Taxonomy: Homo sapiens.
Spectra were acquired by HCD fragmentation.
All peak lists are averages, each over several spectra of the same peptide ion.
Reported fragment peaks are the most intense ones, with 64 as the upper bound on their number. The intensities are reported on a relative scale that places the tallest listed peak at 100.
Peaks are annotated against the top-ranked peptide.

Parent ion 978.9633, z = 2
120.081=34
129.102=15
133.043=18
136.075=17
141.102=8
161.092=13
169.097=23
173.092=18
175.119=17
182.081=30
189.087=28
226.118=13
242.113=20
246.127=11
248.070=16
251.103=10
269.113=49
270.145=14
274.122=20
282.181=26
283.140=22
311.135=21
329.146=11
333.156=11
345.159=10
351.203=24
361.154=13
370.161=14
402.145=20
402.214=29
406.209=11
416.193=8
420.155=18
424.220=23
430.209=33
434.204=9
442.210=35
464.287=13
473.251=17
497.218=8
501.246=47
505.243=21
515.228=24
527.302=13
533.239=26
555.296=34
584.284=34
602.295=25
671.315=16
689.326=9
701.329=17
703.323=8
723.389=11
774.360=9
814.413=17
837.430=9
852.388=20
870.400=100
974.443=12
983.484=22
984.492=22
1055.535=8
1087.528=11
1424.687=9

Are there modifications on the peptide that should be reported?
Yes, as follows: carbamidomethylation on C4 and carbamidomethylation on C9.

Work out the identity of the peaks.
y1 at 182.08 | y2 at 269.11 | y3 at 370.16 | y9 at 870.40 | y10 at 983.48 | y14 at 1424.69 | b2 at 173.09 | b4 at 420.16 | b5 at 533.24 | b7 at 701.33 | b8 at 814.41 | b9 at 974.44 | b10 at 1087.53 | y2-18 at 251.10 | y9-18 at 852.39 | b3-18 at 242.11 | b4-18 at 402.15 | b5-18 at 515.23 | a5 at 505.24 | PAG internal at 226.12 | LPA internal at 282.18 | PAGG internal at 283.14 | AGGF internal at 333.16 | ALC[Carbamidomethyl] internal at 345.16 | SC[Carbamidomethyl]L internal at 361.15 | PAGGF internal at 430.21 | C[Carbamidomethyl]LPA internal at 442.21 | PAGGFA internal at 501.25 | PALC[Carbamidomethyl]L internal at 555.30 | immonium F at 120.08 | immonium C(cam) at 133.04 | immonium Y at 136.08 | y10 13C at 984.49

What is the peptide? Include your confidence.
ATSC[Carbamidomethyl]LPALC[Carbamidomethyl]LPAGGFATSY
P(correct): 0.99

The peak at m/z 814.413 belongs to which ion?
Peak at m/z 814.413, assigned b8: the first 8 residues (ATSCLPAL), charge 1+.

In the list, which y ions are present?
y1, y2, y3, y9, y10 and y14.